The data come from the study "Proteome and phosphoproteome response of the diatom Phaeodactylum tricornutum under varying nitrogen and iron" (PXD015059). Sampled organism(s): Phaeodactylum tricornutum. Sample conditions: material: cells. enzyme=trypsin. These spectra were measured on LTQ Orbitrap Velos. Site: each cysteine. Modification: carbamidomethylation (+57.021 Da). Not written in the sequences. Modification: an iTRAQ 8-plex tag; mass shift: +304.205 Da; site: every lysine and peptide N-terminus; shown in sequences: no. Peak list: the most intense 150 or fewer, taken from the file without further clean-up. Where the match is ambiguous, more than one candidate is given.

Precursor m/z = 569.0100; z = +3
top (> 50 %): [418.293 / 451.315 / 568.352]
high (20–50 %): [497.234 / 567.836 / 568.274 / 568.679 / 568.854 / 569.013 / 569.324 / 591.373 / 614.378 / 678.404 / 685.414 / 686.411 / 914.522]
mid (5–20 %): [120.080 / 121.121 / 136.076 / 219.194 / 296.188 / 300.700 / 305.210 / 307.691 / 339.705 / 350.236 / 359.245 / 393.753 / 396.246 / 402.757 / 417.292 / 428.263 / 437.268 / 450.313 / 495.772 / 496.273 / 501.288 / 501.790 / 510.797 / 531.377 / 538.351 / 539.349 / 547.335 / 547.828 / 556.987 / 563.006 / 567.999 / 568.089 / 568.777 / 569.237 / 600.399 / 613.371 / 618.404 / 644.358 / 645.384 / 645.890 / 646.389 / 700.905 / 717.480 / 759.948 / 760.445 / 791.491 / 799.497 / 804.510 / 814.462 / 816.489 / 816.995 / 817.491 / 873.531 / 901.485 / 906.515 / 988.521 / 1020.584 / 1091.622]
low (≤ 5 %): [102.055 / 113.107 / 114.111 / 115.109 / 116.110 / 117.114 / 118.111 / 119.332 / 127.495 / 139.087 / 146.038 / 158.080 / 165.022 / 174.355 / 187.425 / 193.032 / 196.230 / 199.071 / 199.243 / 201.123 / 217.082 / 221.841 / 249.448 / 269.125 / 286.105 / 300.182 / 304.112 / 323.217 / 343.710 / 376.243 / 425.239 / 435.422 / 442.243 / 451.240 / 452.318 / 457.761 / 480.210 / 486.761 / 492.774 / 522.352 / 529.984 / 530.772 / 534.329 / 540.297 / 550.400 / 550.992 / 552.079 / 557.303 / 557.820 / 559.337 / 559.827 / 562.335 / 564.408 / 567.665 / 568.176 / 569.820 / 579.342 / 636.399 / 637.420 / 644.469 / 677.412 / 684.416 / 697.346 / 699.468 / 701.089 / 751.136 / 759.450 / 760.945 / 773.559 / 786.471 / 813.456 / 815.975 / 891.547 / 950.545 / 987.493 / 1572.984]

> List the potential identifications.
IISVSSEAYK
Confidence: probable
Next best: none

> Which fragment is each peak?
102.055 (imm E) | 113.107 (tag reporter) | 114.111 (tag reporter) | 115.109 (tag reporter) | 116.110 (tag reporter) | 117.114 (tag reporter) | 118.111 (tag reporter) | 121.121 (tag reporter) | 136.076 (imm Y) | 304.112 (SSE internal) | 305.210 (cleaved tag) | 307.691 (y2++) | 418.293 (b1) | 442.243 (y5-H2O++) | 451.240 (y5++) | 451.315 (y1) | 452.318 (y1 13C) | 531.377 (b2) | 563.006 (precursor-H2O+++) | 600.399 (b3-H2O) | 614.378 (y2) | 618.404 (b3) | 644.358 (y9++) | 685.414 (y3) | 686.411 (y3 13C) | 699.468 (b4-H2O) | 717.480 (b4) | 804.510 (b5) | 814.462 (y4) | 873.531 (b6-H2O) | 891.547 (b6) | 901.485 (y5) | 988.521 (y6) | 1020.584 (b7) | 1091.622 (b8)

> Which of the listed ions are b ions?
b1, b2, b3, b4, b5, b6, b7 and b8.